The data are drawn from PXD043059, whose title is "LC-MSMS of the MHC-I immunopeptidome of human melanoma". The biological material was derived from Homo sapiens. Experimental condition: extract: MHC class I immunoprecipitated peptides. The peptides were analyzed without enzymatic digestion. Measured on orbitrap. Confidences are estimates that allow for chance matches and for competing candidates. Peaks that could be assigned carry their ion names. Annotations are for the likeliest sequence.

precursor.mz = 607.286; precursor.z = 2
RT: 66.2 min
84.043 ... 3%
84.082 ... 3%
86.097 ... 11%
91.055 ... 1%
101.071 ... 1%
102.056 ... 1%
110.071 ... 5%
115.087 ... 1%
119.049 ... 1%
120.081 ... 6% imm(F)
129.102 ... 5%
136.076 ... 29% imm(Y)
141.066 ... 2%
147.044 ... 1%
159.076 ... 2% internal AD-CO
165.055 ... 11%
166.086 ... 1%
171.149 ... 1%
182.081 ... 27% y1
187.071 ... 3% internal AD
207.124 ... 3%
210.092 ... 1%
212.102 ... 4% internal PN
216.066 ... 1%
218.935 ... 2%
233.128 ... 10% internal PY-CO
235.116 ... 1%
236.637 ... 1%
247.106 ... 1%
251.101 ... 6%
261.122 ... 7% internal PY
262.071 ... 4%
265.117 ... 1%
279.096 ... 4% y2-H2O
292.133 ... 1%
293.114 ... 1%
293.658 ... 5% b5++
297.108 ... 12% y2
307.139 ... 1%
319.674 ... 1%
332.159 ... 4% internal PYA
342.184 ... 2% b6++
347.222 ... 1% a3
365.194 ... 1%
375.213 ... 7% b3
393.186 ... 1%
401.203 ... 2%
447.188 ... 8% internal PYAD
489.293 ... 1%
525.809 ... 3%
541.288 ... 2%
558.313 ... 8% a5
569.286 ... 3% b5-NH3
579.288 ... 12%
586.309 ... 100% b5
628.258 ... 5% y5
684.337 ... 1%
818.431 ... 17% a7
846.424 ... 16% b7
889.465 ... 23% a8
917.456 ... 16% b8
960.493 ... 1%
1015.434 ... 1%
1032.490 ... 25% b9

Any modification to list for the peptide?
No, none to report.

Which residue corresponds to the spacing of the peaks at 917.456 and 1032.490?
Taking the difference yields 115.034, in agreement with aspartate (D), residue mass 115.027.

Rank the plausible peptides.
RAFPNPYADY (confidence 99%)

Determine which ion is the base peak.
The peak at m/z 586.309 is the ion b5, which here means the first 5 residues (RAFPN), charge 1+.

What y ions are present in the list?
y1, y2 and y5.

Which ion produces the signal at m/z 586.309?
Identity of m/z 586.309: b5 - the first 5 residues (RAFPN), charge 1+.

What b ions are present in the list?
b3, b5, b6, b7, b8 and b9.